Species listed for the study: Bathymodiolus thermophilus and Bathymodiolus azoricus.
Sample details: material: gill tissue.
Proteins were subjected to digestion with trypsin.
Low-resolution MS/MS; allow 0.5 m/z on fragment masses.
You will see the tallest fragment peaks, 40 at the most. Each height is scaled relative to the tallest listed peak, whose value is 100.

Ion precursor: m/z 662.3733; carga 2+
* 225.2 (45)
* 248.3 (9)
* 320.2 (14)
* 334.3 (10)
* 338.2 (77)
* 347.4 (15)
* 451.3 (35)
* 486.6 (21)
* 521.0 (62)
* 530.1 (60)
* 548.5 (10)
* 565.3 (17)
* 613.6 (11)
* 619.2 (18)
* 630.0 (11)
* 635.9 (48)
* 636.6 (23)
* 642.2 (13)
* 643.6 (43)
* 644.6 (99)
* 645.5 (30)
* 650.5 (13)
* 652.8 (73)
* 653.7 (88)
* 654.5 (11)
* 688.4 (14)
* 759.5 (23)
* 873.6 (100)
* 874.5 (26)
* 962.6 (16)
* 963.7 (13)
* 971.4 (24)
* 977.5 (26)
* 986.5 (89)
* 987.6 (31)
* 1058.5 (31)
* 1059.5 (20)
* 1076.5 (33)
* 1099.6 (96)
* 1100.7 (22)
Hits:
- SHLINANNIVTK, probability 99%
Calculated monoisotopic mass: 1322.7306 Da; Precursor mass error: +1.1 ppm; Observed mass: 1322.732 Da
Marked peaks:
* 225.2 (45) b2
* 248.3 (9) y2
* 320.2 (14) b3-H2O
* 334.3 (10) ?
* 338.2 (77) b3
* 347.4 (15) y3
* 451.3 (35) b4
* 486.6 (21) ?
* 521.0 (62) ?
* 530.1 (60) ?
* 548.5 (10) b5-NH3
* 565.3 (17) b5
* 613.6 (11) ?
* 619.2 (18) y11 2+ or b6-NH3
* 630.0 (11) ?
* 635.9 (48) ?
* 636.6 (23) b6
* 642.2 (13) ?
* 643.6 (43) ?
* 644.6 (99) ?
* 645.5 (30) ?
* 650.5 (13) ?
* 652.8 (73) ?
* 653.7 (88) parent-H2O 2+
* 654.5 (11) ?
* 688.4 (14) y6
* 759.5 (23) y7
* 873.6 (100) y8
* 874.5 (26) y8 isotope
* 962.6 (16) ?
* 963.7 (13) ?
* 971.4 (24) ?
* 977.5 (26) b9
* 986.5 (89) y9
* 987.6 (31) y9 isotope
* 1058.5 (31) b10-H2O
* 1059.5 (20) ?
* 1076.5 (33) b10
* 1099.6 (96) y10
* 1100.7 (22) y10 isotope